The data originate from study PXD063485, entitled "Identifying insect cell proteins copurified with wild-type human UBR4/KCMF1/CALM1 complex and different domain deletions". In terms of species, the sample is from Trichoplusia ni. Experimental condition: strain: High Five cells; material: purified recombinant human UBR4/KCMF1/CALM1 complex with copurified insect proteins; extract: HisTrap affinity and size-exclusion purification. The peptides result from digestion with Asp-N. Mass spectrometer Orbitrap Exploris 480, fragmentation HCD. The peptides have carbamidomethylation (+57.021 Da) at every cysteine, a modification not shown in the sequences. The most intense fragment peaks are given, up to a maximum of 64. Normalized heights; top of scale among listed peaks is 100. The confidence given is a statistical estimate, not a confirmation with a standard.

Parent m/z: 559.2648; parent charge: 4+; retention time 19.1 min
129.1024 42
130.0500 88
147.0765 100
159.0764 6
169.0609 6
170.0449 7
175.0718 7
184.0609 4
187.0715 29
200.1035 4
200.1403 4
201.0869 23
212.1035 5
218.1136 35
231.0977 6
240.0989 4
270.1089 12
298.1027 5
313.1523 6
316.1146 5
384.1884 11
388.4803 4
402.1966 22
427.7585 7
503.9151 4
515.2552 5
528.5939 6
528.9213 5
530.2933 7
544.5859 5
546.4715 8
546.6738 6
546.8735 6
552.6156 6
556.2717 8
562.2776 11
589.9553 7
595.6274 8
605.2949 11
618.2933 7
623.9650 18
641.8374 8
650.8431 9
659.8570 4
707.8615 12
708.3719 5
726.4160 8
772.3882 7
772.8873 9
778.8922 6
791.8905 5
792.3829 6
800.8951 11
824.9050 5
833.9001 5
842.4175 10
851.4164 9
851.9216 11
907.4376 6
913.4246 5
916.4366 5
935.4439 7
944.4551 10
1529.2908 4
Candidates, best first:
1. DSKAKPVKESETNEGTEGEAQ (99%)
Backbone bonds with an ion: 12 of 20
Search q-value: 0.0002
Measured neutral mass: 2233.030 Da
Order not shown by the fragments: D1-A4, P6-V7, E9-T12, E17-G18
Ions assigned: 147.0765 is y1 | 130.0500 is y1-NH3 | 218.1136 is y2 | 187.0715 is internal-EG | 201.0869 is y2-NH3 | 402.1966 is b4 | 707.8615 is b13++ | 384.1884 is b4-H2O | 800.8951 is b15++ | 851.9216 is b16++ isotope | 944.4551 is b18++ | 842.4175 is b16-H2O++ | 772.8873 is b14++ isotope | 650.8431 is b12++ | 851.4164 is b16++ | 641.8374 is b12-H2O++ | 726.4160 is b7 | 175.0718 is a2 | 772.3882 is b14++ | 530.2933 is b5 | 427.7585 is b8++ | 935.4439 is b18-H2O++ | 313.1523 is b3-H2O | 231.0977 is internal-ET | 792.3829 is b15-NH3++ | 159.0764 is internal-GT | 169.0609 is internal-EG-H2O | 515.2552 is b14+++ | 316.1146 is internal-EGE | 298.1027 is internal-EGE-H2O | 791.8905 is b15-H2O++ | 200.1035 is y2-H2O | 200.1403 is internal-KA